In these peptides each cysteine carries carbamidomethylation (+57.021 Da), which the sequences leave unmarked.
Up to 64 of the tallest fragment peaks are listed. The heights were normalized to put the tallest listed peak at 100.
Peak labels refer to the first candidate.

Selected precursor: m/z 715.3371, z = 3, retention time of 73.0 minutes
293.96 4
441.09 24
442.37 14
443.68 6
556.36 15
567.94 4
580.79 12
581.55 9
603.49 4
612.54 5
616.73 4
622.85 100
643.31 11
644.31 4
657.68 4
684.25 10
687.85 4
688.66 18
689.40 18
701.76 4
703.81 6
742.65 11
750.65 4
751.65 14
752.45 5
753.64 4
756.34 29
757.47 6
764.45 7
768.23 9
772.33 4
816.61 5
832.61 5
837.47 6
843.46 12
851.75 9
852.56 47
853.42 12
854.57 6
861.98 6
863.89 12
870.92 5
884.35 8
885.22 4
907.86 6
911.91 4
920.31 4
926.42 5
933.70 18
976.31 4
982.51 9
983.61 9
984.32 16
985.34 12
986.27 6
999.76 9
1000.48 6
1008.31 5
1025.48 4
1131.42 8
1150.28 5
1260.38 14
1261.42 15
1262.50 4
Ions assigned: 441.09 = y3 | 556.36 = y4 | 580.79 = y9++ | 622.85 = y15+++ | 643.31 = y5 | 644.31 = y5 M+1 | 688.66 = y11++ | 751.65 = b12++ | 756.34 = y6 | 757.47 = y6 M+1 | 768.23 = b6 | 843.46 = b14-H2O++ | 852.56 = b14++ | 884.35 = y7 | 885.22 = y7 M+1 | 933.70 = y15++ | 984.32 = b8 | 985.34 = b8 M+1 | 999.76 = b16++ | 1131.42 = b9 | 1260.38 = b10
Possible sequences:
- YDGFRESEFEKLSDFFK: probable, 90%
Modified residues: none
Molecular formula: C100H138N22O31
Theoretical neutral mass: 2142.9898 Da
Mass error: -0.2 ppm
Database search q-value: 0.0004
Taxon: Homo sapiens
Order not fixed by the main ion series: Y1-D2, G3-E6, S7-E8

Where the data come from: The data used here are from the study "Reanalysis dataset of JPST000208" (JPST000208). Organism(s): Homo sapiens. SILAC-labelled cell lysates (SW480 light, SW620 heavy) mixed, digested, separated by strong cation exchange fractionation followed by reversed-phase nanoLC-MS/MS with CID on an LTQ Orbitrap Velos. Conditions of this sample: material: cultured cells; health: colorectal cancer; mixed cell lines: SW480 (non-metastatic) and SW620 (metastatic). The enzyme used for digestion was trypsin. For these measurements the instrument was LTQ Orbitrap Velos. Fragment m/z values are accurate only to about 0.5.